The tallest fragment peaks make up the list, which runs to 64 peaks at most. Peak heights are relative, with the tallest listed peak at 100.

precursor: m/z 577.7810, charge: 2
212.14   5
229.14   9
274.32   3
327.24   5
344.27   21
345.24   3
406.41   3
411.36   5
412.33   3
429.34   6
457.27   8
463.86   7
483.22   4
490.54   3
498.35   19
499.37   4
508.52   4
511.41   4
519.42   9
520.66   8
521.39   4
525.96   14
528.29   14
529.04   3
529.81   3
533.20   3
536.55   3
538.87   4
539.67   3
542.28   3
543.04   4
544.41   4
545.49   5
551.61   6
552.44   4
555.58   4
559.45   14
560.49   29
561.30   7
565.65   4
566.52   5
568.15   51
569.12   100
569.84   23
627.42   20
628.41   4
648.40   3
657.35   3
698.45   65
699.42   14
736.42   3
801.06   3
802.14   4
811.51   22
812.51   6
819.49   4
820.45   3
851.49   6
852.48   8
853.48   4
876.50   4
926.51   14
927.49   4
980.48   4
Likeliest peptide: NNDIAESHVR
Assignment confidence: secure
Alternatives: none close
Modified residues: none; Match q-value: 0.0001; Precursor neutral mass: 1153.547 Da
Labelled peaks: 212.14 (b2-NH3), 229.14 (b2), 274.32 (y2), 327.24 (b3-NH3), 344.27 (b3), 411.36 (y3), 429.34 (a4), 457.27 (b4), 498.35 (y4), 499.37 (y4 M+1), 528.29 (b5), 569.12 (precursor-H2O^2), 627.42 (y5), 628.41 (y5 M+1), 657.35 (b6), 698.45 (y6), 699.42 (y6 M+1), 811.51 (y7), 812.51 (y7 M+1), 926.51 (y8), 927.49 (y8 M+1), 980.48 (b9)

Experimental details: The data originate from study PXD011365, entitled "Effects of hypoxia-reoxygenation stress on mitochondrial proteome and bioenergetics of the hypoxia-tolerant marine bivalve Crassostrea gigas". The sample comes from Magallana gigas. Recorded for this sample: material: gill mitochondria; extract: phosphoprotein-enriched mitochondrial proteins. Digestion of the proteins employed trypsin. Expect fragment mass errors of up to 0.5 m/z.